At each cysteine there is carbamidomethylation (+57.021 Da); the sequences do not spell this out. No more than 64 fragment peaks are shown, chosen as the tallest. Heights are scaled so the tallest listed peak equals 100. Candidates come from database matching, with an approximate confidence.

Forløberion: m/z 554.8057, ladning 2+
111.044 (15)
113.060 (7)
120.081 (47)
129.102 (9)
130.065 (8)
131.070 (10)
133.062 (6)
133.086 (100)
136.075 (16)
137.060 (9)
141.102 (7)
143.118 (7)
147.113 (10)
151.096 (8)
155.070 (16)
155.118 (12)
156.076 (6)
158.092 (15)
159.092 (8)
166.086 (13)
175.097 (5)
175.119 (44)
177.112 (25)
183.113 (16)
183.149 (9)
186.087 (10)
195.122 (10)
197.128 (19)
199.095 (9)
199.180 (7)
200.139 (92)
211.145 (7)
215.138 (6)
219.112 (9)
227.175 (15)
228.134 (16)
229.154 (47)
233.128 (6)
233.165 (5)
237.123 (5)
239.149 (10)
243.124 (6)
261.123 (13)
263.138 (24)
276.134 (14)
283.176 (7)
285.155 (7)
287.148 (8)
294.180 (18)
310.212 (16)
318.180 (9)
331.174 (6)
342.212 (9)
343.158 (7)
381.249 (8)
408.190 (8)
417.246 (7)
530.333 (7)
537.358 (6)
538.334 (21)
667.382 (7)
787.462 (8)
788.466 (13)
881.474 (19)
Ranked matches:
- NIDVIPYFK - highly likely, 95%
Mods: none
Molecular formula: C54H81N11O14
Calculated monoisotopic mass: 1107.5964 Da
Error: +0.4 ppm
Explained intensity: 28%
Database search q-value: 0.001
Order not fixed by the main ion series: N1-I2, I5-Y7
Peak labels: 120.081: imm F, 129.102: y1-H2O, 136.075: imm Y, 147.113: y1, 200.139: a2, 228.134: b2, 294.180: y2, 310.212: VIP internal, 343.158: b3, 408.190: PYF internal, 667.382: y5, 881.474: y7

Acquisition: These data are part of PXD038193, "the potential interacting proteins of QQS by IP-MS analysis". The sample material stems from Arabidopsis thaliana. Peptides were produced with trypsin as the protease. Fragmentation: HCD; instrument: LTQ.